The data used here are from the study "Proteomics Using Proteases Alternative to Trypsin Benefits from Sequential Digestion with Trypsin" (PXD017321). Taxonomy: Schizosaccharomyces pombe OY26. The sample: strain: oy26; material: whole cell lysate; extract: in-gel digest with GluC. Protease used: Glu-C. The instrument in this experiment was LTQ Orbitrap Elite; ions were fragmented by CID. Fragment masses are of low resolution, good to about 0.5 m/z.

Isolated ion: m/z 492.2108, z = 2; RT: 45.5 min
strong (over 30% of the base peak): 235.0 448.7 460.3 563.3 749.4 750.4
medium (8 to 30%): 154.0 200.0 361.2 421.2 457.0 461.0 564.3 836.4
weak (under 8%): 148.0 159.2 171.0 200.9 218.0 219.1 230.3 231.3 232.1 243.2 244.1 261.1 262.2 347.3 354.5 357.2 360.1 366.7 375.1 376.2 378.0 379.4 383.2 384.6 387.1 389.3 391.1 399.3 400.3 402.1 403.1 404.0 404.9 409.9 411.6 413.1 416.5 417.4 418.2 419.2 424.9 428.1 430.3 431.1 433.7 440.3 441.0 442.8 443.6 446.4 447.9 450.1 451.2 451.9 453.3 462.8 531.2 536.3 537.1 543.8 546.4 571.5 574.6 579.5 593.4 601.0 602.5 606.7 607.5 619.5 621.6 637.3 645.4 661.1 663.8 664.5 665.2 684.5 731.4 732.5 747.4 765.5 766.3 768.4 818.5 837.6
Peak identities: 148.0 -> y1+, 347.3 -> y3+, 563.3 -> y5+, 749.4 -> y6+, 448.7 -> y7++, 235.0 -> b2+, 421.2 -> b3+, 536.3 -> b4+, 637.3 -> b5+, 836.4 -> b7+, 430.3 -> y4-H2O+, 731.4 -> y6-H2O+, 747.4 -> b6-H2O+, 159.2 -> imm. W, 537.1 -> b4+ 13C, 564.3 -> y5+ 13C, 732.5 -> y6-H2O+ 13C, 750.4 -> y6+ 13C, 837.6 -> b7+ 13C
Sequence: SM[Oxidation]WDTKAE
ID confidence: 99%
Theoretical neutral mass: 982.4066 Da | Mass error: +0.5 ppm | Intensity explained: 46% | Cleavages seen: 6 of 7 | Protein: Elongation factor 3 (tef3, O94489) | Protein's organism: Schizosaccharomyces pombe | Residues the ladder does not order: K6-A7